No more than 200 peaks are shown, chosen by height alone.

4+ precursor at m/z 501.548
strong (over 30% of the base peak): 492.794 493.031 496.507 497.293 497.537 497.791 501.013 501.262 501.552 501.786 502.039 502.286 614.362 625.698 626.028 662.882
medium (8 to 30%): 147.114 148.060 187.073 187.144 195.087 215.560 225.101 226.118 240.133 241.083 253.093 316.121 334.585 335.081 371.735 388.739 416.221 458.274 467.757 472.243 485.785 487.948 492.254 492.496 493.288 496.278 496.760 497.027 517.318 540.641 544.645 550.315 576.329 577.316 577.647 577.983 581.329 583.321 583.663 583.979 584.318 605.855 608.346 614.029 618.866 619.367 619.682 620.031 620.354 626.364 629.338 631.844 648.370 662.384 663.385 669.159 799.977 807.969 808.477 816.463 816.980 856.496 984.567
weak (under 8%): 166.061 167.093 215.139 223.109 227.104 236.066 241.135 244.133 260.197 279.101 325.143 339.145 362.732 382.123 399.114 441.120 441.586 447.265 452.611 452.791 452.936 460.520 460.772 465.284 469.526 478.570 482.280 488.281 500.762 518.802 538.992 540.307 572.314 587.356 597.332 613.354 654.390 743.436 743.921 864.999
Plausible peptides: {"KDKTLLRDEKKMEKLK": "99%"}
Calculated mass: 2002.1609 Da; Share of listed intensity explained: 35%; Bonds covered: 10 of 15; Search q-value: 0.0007; From protein: Talin-1 (TLN1, Q9Y490); Residues: 147-162; Protein's organism: Homo sapiens; Residues the ladder does not order: T4-D8, E13-K14
Marked peaks:
147.11 y1
226.12 b2-18
227.10 b2-17
244.13 b2
260.20 y2
388.74 y6^2
452.61 b11^3
452.79 y7^2
469.53 y15^4
485.79 b8^2
496.28 b12^3
497.03 parent-18^4
497.29 parent-17^4
497.54 parent-17^4 isotope
497.79 parent-17^4 2nd isotope
501.26 DEKK internal
501.55 parent^4
517.32 y4
544.65 y13^3
550.32 b9^2
587.36 y14^3
605.86 b10-17^2
614.36 b10^2
619.68 b15^3
625.70 y15^3
626.03 y15^3 isotope
626.36 y15^3 2nd isotope
648.37 y5
743.92 b12^2
807.97 y13-17^2
808.48 y13-17^2 isotope
816.46 y13^2

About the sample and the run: Source organism: Homo sapiens. Recorded for this sample: material: blood serum; clinical group: healthy; extract: endogenous peptides (below 10 kDa ultrafiltrate, C18 desalted). Proteolytic digestion was not part of the sample preparation. The data come from Q Exactive HF.